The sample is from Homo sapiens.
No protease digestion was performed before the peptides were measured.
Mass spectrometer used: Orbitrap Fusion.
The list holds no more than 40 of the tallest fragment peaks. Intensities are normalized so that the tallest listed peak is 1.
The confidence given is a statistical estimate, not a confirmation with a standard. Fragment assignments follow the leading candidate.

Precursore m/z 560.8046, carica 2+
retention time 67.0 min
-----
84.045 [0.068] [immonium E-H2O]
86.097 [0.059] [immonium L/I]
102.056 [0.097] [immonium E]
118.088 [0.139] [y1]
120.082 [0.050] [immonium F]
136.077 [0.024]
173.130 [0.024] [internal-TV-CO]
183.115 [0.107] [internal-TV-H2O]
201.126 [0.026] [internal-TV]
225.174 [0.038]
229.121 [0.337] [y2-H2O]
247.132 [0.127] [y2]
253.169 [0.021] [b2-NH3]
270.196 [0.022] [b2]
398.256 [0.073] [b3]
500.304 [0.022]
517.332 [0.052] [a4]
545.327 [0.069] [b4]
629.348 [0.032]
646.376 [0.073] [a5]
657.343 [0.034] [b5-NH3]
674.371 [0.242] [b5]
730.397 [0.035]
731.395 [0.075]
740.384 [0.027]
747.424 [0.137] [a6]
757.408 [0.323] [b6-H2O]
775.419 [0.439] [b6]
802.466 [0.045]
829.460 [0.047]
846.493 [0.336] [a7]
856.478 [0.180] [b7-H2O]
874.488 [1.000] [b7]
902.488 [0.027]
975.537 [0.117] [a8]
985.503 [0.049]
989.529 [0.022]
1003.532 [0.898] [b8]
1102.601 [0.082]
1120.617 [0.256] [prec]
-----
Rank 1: RLQFETVEV
Confidence in the match: 99%
Theoretical neutral mass: 1119.5924 Da
Error: +2.0 ppm
Matched intensity: 91%
Protein match: Nuclear receptor subfamily 0 group B member 1 (NR0B1, P51843)
Position in protein: 303-311
Protein's organism: Homo sapiens
Observed mass: 1119.595 Da